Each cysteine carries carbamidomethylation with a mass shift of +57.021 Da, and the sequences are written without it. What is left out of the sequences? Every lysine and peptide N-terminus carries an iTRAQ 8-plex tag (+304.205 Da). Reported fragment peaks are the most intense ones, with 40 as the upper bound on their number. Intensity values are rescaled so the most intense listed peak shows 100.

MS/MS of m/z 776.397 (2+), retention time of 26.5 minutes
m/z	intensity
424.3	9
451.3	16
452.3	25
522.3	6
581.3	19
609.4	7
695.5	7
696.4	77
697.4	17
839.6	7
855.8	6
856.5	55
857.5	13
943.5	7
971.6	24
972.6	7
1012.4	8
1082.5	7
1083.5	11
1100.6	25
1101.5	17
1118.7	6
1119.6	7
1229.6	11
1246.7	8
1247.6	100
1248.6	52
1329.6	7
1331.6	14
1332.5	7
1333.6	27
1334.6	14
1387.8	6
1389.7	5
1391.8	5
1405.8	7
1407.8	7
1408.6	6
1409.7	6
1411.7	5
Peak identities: y1 +K (451.3), y2 +A (522.3), y3 +S (609.4), y5 +CS (856.5), y6 +D (971.6), y7 +E (1100.6), b1 +F (452.3), b2 +E (581.3), b5 +DCS (943.5), b7 +SA (1101.5), y7-18 (1082.5), b6-18 (1012.4), b7-18 (1083.5), a1 (424.3), b3 or y4 (696.4), y5+i (857.5), y6+i (972.6)
Shortlist:
1) FEDCSSAK: 99%
Modifications: only the fixed ones | Calculated monoisotopic mass: 1550.7860 Da | Cleavages seen: 6 of 7 | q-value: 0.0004 | Measured neutral mass: 1550.779 Da

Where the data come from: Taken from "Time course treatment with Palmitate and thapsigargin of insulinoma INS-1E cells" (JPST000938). Sample organism: Rattus rattus. The sample: material: INS-1E insulinoma cells; strain: INS-1E. Digestion was done with trypsin. Recorded with CID fragmentation (instrument: LTQ Orbitrap Velos). Fragment tolerance: 0.5 m/z.